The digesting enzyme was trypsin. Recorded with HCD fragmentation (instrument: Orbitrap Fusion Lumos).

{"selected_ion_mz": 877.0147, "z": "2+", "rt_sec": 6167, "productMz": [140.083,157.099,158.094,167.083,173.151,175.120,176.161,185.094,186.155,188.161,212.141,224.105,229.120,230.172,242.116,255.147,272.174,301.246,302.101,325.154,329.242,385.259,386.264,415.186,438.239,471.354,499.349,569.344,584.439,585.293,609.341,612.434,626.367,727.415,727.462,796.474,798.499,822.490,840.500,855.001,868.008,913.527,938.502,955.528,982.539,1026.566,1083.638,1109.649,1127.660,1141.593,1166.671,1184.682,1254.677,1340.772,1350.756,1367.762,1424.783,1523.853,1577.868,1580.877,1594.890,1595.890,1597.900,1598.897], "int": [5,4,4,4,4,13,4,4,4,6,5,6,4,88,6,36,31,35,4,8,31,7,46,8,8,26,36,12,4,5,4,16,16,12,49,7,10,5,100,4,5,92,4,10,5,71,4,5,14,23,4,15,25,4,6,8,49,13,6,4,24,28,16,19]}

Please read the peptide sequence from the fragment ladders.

Precursor (2+) at m/z 877.0147: neutral mass 1752.015 Da.

The y series goes from the C-terminus, and its starting value is water plus a proton (19.018):
y1 175.120: +156.102 = R
y2 272.174: +97.054 = P
y3 385.259: +113.085 = L/I
y5 569.344: +184.085 = tentatively P + S, order unknown
y6 626.367: +57.023 = G
y7 727.415: +101.048 = T
y8 840.500: +113.085 = L/I
y9 955.528: +115.028 = D
y10 1026.566: +71.038 = A
y11 1141.593: +115.027 = D
y12 1254.677: +113.084 = L/I
y13 1367.762: +113.085 = L/I
y14 1424.783: +57.021 = G
MH+ exceeds the last y ion by 328.24, corresponding to V with the terminal +229.16

b ions in order from the N-terminus, measured from a proton (1.007):
b1 329.242: +328.235 = V with the terminal +229.16
b2 386.264: +57.022 = G
b3 499.349: +113.085 = L/I
b4 612.434: +113.085 = L/I
b5 727.462: +115.028 = D
b6 798.499: +71.037 = A
b7 913.527: +115.028 = D
b9 1127.660: +214.133 = tentatively L/I + T, order unknown
b10 1184.682: +57.022 = G

What the steps support is [TMT6plex]-VGLLDADLTG(184.085 Da)LPR; they leave the rest open. Mass does not tell L from I, so L stands for either.

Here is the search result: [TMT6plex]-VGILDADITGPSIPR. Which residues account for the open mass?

PS accounts for the 184.085 gap (calc. 184.085).
Its calculated mass is 1751.998 Da, and the precursor gives 1752.015.

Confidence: 99%
Assigned peaks: y8+ (840.50) | b7+ (913.53) | whole tag (230.17) | y10+ (1026.57) | y14+ (1424.78) | b5+ (727.46) | b2+ (386.26) | b3+ (499.35) | y2-NH3+ (255.15) | a1+ (301.25) | b1+ (329.24) | y2+ (272.17) | a3+ (471.35) | y12+ (1254.68) | y11+ (1141.59) | y6+ (626.37) | b4+ (612.43) | b10+ (1184.68) | b9+ (1127.66) | y1+ (175.12) | y7+ (727.42) | y5+ (569.34) | y9+ (955.53) | b6+ (798.50) | y13+ (1367.76) | LDAD internal (415.19) | y3+ (385.26) | GPS-H2O internal (224.11) | GPS internal (242.12) | b12-H2O+ (1350.76) | b9-H2O+ (1109.65) | prec-H2O++ (868.01) | y8-H2O+ (822.49) | DAD internal (302.10) | y9-NH3+ (938.50) | b10-H2O+ (1166.67) | y1-NH3+ (158.09) | PS-H2O internal (167.08) | y6-NH3+ (609.34) | PS internal (185.09) | LD internal (229.12) | PS-CO internal (157.10) | a4+ (584.44)